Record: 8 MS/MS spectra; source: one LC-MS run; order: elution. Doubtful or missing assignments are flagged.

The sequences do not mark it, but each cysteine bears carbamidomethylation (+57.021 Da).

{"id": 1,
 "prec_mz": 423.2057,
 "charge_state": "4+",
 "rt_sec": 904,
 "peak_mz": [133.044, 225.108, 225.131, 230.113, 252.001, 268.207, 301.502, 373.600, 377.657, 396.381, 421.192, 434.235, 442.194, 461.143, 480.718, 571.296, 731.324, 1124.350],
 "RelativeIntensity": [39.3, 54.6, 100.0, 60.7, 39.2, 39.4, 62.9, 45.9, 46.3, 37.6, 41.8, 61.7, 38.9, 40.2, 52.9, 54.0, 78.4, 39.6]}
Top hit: KSENATVTQCHTGTR (fairly high, 90%)
Fragment annotation: imm C(cam) 133.04, b4^2 230.11, y7-H2O^2 421.19, y4 434.24, b4-NH3 442.19, y8^2 480.72, y5 571.30, y6 731.32

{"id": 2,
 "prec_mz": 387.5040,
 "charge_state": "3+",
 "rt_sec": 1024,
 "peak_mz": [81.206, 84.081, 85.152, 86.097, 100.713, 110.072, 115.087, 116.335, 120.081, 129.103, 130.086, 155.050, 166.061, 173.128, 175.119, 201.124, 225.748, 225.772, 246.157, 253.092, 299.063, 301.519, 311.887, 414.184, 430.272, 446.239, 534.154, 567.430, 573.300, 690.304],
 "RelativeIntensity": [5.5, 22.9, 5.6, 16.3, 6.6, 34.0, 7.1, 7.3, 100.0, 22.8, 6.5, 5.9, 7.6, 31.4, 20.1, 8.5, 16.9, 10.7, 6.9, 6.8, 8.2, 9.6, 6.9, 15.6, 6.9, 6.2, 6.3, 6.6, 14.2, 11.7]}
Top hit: FADHEDEAAR (high, 99%)
Fragment annotation: imm H 110.07, imm F 120.08, y1 175.12, y2 246.16, int(DH) 253.09, y7^2 414.18, y4 446.24, y6 690.30

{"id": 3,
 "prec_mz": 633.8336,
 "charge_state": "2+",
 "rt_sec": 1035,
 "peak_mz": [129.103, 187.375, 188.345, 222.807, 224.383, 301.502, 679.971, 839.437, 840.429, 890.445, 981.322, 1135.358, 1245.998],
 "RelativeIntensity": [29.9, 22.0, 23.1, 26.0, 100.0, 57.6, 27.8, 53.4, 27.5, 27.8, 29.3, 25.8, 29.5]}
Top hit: KQGNPVAGGGEPR (low, 60%)
Fragment annotation: y9 839.44

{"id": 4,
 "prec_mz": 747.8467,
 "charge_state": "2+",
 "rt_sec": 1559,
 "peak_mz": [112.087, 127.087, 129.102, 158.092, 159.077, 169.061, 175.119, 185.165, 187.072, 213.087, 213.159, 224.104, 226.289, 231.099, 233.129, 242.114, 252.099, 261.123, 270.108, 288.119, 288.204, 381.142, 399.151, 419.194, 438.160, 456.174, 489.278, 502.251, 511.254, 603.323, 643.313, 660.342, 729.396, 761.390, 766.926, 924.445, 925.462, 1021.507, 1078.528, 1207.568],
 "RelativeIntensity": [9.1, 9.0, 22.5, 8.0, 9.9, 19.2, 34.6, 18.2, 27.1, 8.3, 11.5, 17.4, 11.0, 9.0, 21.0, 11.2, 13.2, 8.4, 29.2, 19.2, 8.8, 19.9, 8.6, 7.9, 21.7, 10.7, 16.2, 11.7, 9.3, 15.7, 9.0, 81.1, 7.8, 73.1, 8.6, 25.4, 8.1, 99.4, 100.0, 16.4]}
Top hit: EGTEGPYTGNGGSLR (high, 99%)
Fragment annotation: imm R-NH3 112.09, y1-NH3 158.09, a2 159.08, b2-H2O 169.06, y1 175.12, b2 187.07, int(TE-H2O) 213.09, int(TE) 231.10, int(PY-CO) 233.13, int(PY) 261.12, b3-H2O 270.11, b3 288.12, y2 288.20, b4-H2O 399.15, int(GPYT) 419.19, b5-H2O 456.17, y5 489.28, y10-H2O^2 502.25, y10^2 511.25, y6 603.32, y7-NH3 643.31, y7 660.34, y8 761.39, y9 924.45, y10 1021.51, y11 1078.53, y12 1207.57

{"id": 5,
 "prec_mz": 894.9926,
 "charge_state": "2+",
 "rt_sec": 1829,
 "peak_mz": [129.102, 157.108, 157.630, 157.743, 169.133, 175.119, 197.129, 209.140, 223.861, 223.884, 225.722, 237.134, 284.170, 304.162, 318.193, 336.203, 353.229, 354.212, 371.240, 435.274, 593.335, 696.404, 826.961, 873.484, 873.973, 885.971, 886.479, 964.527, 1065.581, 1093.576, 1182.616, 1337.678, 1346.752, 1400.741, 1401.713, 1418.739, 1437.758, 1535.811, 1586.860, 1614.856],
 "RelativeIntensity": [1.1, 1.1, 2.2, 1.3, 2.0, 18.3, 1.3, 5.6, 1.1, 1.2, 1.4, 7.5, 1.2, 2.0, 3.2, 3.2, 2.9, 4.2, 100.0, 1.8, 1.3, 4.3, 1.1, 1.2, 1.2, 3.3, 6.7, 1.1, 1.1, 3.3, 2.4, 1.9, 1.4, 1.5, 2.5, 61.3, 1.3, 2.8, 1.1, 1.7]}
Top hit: HVVVSAGGTREPLDPVR (high, 99%)
Fragment annotation: y1-H2O 157.11, int(PV-CO) 169.13, y1 175.12, int(PV) 197.13, a2 209.14, b2 237.13, b3-H2O 318.19, b3 336.20, y3-H2O 353.23, y3-NH3 354.21, y3 371.24, b4 435.27, b6 593.34, y6 696.40, p-NH3^2 886.48, b10 964.53, a11 1065.58, b11 1093.58, y13-NH3 1337.68, b14-H2O 1400.74, b14-NH3 1401.71, b14 1418.74, y15-NH3 1535.81, a16 1586.86, b16 1614.86

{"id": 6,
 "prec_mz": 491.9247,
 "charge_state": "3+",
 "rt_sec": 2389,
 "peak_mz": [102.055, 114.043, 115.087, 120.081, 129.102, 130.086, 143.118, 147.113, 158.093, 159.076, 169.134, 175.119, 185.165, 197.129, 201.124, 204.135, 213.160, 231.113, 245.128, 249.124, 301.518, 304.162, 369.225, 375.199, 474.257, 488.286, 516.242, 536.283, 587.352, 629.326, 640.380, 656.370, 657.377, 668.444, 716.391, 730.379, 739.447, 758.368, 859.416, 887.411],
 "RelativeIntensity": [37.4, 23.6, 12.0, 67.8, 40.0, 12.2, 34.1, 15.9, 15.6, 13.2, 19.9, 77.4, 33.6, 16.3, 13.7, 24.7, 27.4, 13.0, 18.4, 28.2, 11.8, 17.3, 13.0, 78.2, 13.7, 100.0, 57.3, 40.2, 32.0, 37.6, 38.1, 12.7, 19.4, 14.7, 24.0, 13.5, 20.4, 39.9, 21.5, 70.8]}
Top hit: TREELEEVLAER (high, 99%)
Fragment annotation: imm E 102.06, y1-NH3 158.09, y1 175.12, int(VL-CO) 185.17, int(VL) 213.16, y2 304.16, y3 375.20, y4 488.29, b4 516.24, y5 587.35, b5 629.33, y6 716.39, a6 730.38, b6 758.37, a7 859.42, b7 887.41

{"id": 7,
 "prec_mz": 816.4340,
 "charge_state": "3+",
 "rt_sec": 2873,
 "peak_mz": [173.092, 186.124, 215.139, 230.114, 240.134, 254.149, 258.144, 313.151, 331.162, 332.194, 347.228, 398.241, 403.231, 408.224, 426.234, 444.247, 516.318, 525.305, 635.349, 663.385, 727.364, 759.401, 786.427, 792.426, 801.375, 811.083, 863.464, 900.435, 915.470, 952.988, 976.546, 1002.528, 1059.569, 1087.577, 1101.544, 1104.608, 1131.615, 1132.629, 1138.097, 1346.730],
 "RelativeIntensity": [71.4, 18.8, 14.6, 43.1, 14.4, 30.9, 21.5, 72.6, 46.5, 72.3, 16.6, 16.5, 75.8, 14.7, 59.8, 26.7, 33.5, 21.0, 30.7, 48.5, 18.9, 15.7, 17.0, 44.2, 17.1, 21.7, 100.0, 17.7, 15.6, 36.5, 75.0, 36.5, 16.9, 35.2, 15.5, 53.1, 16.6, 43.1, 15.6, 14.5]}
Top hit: TAGTIVKDEGEGGKQLAEFLAGQK (high, 99%)
Fragment annotation: b2 173.09, int(GK) 186.12, int(TI) 215.14, b3 230.11, y2-NH3 258.14, b4-H2O 313.15, b4 331.16, y3 332.19, y4 403.23, b5-H2O 426.23, b5 444.25, y5 516.32, b6-H2O 525.31, y6 663.39, b15-H2O^2 727.36, b8 786.43, y7 792.43, y8 863.46, b9 915.47, y18^2 952.99, y9 976.55, y19^2 1002.53, y10-NH3 1087.58, b11 1101.54, y10 1104.61, y22^2 1138.10, y13 1346.73

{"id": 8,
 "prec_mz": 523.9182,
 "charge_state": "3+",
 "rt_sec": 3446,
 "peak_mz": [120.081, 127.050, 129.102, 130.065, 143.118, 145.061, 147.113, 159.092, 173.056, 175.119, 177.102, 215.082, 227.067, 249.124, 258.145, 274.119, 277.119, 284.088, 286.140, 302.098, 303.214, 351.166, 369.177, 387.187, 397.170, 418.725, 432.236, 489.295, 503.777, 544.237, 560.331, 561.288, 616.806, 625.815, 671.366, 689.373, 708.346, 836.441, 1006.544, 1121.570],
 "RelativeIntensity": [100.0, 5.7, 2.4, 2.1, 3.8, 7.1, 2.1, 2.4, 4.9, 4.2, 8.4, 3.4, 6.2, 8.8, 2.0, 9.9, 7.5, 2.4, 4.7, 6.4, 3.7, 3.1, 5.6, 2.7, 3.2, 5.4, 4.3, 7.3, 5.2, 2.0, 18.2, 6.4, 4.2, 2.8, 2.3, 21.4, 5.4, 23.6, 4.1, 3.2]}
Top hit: DGFEDGLFEAWRK (high, 99%)
Fragment annotation: imm F 120.08, y1-H2O 129.10, a2 145.06, y1 147.11, imm W 159.09, b2 173.06, int(FE-CO) 249.12, int(FE) 277.12, int(EDG-H2O) 284.09, int(DGL) 286.14, int(EDG) 302.10, y2 303.21, y6^2 418.73, y3 489.30, y8^2 503.78, y4 560.33, y9^2 561.29, y10-H2O^2 616.81, y10^2 625.82, y5-H2O 671.37, y5 689.37, y6 836.44, y8 1006.54, y9 1121.57

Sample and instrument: The origin of the sample is Streptomyces peucetius subsp. caesius. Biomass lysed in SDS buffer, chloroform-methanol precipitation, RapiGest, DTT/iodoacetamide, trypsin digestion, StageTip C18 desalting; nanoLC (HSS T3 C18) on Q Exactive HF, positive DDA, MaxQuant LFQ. The peptides come from proteins digested with trypsin. Which instrument and fragmentation? Q Exactive HF and HCD.